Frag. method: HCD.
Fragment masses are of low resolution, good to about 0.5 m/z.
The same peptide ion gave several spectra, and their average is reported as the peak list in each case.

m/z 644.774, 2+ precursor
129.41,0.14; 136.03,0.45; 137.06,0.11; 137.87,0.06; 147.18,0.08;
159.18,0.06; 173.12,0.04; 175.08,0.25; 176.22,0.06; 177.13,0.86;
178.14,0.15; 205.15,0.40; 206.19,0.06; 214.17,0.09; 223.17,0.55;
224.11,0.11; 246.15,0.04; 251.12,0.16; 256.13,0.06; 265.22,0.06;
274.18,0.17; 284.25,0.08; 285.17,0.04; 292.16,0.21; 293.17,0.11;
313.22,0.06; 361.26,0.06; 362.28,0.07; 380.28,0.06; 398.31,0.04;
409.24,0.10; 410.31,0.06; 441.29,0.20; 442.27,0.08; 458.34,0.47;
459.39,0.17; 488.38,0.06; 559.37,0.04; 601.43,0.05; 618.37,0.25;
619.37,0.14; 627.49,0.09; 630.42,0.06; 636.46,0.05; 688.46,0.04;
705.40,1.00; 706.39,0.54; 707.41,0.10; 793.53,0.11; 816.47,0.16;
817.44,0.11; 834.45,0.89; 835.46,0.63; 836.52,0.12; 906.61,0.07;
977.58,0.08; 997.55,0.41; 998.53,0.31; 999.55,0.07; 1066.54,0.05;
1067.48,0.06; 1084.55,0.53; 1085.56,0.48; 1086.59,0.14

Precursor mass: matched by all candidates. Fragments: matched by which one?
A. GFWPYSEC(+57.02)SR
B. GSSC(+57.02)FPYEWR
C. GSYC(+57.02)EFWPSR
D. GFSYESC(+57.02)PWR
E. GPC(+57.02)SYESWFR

D - GFSYESC(+57.02)PWR. Looking at matched b and y ions, we get 4 for A, 3 for B, 1 for C, 10 for D and 2 for E.

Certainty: 99%
Peak assignments: 136.03 is Y immonium; 159.18 is W immonium; 175.08 is y1; 177.13 is a2; 205.15 is b2; 274.18 is b3-H2O; 292.16 is b3; 361.26 is y2; 441.29 is y3-NH3; 442.27 is y3-NH3 iso1; 458.34 is y3; 459.39 is y3 iso1; 601.43 is y4-NH3; 618.37 is y4; 688.46 is y5-NH3; 705.40 is y5; 706.39 is y5 iso1; 816.47 is y6-H2O; 834.45 is y6; 997.55 is y7; 998.53 is y7 iso1; 1066.54 is y8-H2O; 1067.48 is y8-NH3; 1084.55 is y8